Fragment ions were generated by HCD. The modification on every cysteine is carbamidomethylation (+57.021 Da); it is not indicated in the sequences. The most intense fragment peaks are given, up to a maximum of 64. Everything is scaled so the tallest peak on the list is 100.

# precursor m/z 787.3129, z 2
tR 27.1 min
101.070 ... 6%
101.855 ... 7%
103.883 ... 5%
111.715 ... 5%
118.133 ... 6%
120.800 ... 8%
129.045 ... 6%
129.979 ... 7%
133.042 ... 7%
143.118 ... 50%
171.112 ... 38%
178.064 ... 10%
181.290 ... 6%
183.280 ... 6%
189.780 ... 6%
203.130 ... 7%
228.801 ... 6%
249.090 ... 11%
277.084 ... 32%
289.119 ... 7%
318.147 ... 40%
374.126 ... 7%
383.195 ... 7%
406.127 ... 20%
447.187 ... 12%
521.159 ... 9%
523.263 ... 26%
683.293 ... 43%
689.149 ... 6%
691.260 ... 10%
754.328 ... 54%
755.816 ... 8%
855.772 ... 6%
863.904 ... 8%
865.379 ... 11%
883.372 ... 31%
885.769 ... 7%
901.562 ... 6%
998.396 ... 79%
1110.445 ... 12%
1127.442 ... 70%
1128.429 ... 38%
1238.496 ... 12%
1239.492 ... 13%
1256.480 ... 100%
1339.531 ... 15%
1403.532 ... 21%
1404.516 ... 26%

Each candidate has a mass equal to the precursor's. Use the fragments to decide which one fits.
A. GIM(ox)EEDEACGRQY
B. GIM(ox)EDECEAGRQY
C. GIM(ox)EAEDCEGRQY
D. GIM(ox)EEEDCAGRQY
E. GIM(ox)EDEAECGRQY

GIM(ox)EEDEACGRQY, candidate A. How many b and y ions does each candidate match? 12 for A, 9 for B, 7 for C, 9 for D and 10 for E.

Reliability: very high, 99%
Explained peaks:
* 101.070 = imm. Q
* 133.042 = imm. C(cam)
* 143.118 = a2
* 171.112 = b2
* 249.090 = internal M(ox)E-CO
* 277.084 = internal M(ox)E
* 318.147 = b3
* 383.195 = b4-CH4SO
* 406.127 = internal M(ox)EE
* 447.187 = b4
* 523.263 = y4
* 683.293 = y5
* 691.260 = b6
* 754.328 = y6
* 883.372 = y7
* 998.396 = y8
* 1127.442 = y9
* 1256.480 = y10
* 1403.532 = y11